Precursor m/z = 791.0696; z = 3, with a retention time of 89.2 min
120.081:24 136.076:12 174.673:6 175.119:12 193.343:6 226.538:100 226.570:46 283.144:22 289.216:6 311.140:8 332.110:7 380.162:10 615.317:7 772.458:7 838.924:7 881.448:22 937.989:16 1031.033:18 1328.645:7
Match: FYSVISGFIEPGESLEDAVRR (0.60); or none of these (0.40)
Neutral mass: 2370.187 Da
Ions assigned: 120.081: imm. F, 136.076: imm. Y, 175.119: y1, 283.144: a2, 311.140: b2, 380.162: b3-H2O, 881.448: y16++, 937.989: y17++, 1031.033: y19++

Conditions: Source organism: Fomitopsis pinicola. The sample was digested using trypsin. Data acquired on Orbitrap Exploris 480.